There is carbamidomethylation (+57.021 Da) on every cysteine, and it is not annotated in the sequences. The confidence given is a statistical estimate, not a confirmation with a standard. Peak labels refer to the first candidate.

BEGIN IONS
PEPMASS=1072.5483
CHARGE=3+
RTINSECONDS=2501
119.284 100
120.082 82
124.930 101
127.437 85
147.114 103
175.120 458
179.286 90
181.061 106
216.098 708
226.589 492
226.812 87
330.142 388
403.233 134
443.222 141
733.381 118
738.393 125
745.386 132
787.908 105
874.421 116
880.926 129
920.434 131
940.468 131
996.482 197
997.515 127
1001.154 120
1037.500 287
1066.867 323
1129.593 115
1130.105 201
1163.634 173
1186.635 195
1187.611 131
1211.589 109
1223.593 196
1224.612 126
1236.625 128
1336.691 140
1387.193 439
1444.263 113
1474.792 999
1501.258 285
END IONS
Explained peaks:
* 175.120 = y_1 +R
* 403.233 = y_3 +LD
* 745.386 = y_6 +IND
* 874.421 = y_7 +E
* 1037.500 = y_8 +Y
* 1223.593 = y_10 +SV
* 1336.691 = y_11 +L
* 1129.593 = y_19²⁺
* 1387.193 = y_24²⁺
* 216.098 = b_2 +SQ
* 330.142 = b_3 +N
* 443.222 = b_4 +L
* 1211.589 = b_11
* 940.468 = b_17²⁺
* 1066.867 = parent-NH3³⁺
Shortlist:
* SQNLGNTENPRPSKVQELSVYEINDLDR - probable, 90%
Precursor error: +11.7 ppm
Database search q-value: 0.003
Residues the ladder does not order: S1-Q2, G5-N9, P10-R11, P12-E17, S19-V20, I23-D25, L26-D27

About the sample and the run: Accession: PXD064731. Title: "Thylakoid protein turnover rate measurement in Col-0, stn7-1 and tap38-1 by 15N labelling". Sample origin: Arabidopsis thaliana. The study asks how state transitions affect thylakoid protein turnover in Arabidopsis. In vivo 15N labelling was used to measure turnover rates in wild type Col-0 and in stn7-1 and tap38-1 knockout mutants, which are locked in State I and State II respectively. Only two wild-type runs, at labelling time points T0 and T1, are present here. Sample details: strain: Col-0; genotype: wild type; treatment: 15N metabolic labelling. Digestion of the proteins employed trypsin. Fragment spectra were generated by HCD and measured on Orbitrap Exploris 240.